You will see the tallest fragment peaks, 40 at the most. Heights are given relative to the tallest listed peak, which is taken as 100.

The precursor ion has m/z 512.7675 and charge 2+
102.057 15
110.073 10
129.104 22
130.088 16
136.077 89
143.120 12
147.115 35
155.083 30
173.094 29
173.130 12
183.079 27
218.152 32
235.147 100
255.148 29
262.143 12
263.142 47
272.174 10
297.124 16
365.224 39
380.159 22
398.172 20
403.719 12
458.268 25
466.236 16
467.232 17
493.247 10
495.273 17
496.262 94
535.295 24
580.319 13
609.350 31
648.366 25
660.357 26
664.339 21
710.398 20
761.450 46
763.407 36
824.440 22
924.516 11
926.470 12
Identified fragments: y1 at 147.115; y2 at 218.152; y3 at 365.224; y4 at 496.262; y5 at 609.350; y6 at 710.398; y7 at 824.440; y1-H2O at 129.104; y1-NH3 at 130.088; y7-H2O(2+) at 403.719; b2-H2O at 183.079; b3-H2O at 297.124; b4-H2O at 398.172; a1 at 102.057; a2 at 173.094
Likeliest peptide: EANTLMFAK 0.99
Molecular formula: C45H73N11O14S | Calculated mass: 1023.5059 Da | Precursor error: +14.2 ppm | Share of listed intensity explained: 39% | Neutral mass: 1023.520 Da
Probable second peptide in the scan: VYVEGPFSK (2+), giving b2 at 263.142; y5 at 535.295; y6 at 664.339; y7 at 763.407; y8 at 926.470

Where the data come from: Recorded for this sample: material: bacterial cells; medium: meat simulation medium; time: exponential growth phase. Proteolytic enzyme: trypsin. Instrument: Q Exactive HF-X, HCD.